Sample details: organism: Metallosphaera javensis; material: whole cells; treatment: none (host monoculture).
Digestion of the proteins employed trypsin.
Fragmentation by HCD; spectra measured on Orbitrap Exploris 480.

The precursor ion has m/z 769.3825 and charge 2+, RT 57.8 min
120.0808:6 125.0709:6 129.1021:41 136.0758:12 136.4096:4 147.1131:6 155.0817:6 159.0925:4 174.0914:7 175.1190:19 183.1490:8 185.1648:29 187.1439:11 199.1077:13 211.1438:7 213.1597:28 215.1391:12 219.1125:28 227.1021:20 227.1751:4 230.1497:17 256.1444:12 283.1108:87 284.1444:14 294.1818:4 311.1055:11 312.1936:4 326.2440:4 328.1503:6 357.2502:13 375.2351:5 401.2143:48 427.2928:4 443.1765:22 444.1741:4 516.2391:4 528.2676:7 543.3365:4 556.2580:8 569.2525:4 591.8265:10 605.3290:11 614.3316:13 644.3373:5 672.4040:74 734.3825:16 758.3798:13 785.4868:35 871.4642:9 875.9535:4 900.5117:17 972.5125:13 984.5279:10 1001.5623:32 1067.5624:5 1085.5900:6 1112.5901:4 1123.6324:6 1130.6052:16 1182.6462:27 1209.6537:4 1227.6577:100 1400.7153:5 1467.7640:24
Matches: {"M[+15.9949]YPETDIPSILSR": "very strong, 99%"}
Calculated monoisotopic mass: 1536.7494 Da; Mass error: +0.7 ppm; Bonds covered: 8 of 12; Precursor neutral mass: 1536.750 Da; Order not shown by the fragments: M1-Y2, P8-I10, L11-S12
Identified fragments: 175.12 is y1 | 375.24 is y3 | 672.40 is y6 | 785.49 is y7 | 900.51 is y8 | 1001.56 is y9 | 1130.61 is y10 | 1227.66 is y11 | 614.33 is y11^2 | 311.11 is b2 | 984.53 is y9-NH3 | 1112.59 is y10-H2O | 1209.65 is y11-H2O | 605.33 is y11-H2O^2 | 283.11 is a2 | 183.15 is int IP-CO | 199.11 is int PE-CO | 211.14 is int IP | 227.10 is int PE | 227.18 is int IL | 328.15 is int PET | 443.18 is int PETD | 556.26 is int PETDI | 136.08 is Y immonium